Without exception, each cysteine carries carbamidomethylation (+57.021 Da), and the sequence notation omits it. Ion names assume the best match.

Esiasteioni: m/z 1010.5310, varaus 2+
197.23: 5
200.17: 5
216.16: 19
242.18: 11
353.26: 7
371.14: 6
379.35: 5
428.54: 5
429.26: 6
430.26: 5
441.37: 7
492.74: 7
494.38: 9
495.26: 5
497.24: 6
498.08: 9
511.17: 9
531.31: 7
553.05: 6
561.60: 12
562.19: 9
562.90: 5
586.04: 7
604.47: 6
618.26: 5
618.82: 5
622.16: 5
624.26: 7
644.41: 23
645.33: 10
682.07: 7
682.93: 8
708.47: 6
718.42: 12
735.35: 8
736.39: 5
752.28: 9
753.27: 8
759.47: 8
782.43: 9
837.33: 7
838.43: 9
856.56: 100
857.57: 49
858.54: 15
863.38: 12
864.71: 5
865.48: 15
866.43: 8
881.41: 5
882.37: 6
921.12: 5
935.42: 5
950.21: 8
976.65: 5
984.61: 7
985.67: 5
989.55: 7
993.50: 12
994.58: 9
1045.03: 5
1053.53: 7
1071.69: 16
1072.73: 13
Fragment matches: 531.31: b5, 562.19: y5, 644.41: b6, 645.33: b6 M+1, 718.42: y6, 838.43: y15++ or b8-H2O, 856.56: b8, 857.57: b8 M+1, 984.61: b9, 985.67: b9 M+1, 1071.69: b10, 1072.73: b10 M+1
Call: TRSSVIVLQSACRGMQAR [very high, 99%]
Molecular formula: C81H146N30O26S2; Theoretical neutral mass: 2019.0466 Da; Explained intensity: 40%; From protein: Abnormal spindle-like microcephaly-associated protein homolog (Aspm, Q8CJ27); Protein positions: 1600-1617; Measured neutral mass: 2019.047 Da; Residues whose order the peaks leave open: T1-V5, V7-L8, A11-C12, G14-R18

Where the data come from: The material is from Mus musculus. The sample: material: oncogene-expressing (E1A, HRas G12V) mouse embryonic fibroblasts; genotype: Rnf144b knockdown (shRNA); medium: DMEM with 10% FBS. Proteolytic enzyme: trypsin. How were the spectra acquired? On Orbitrap Eclipse, using HCD. Fragment m/z values are accurate only to about 0.5.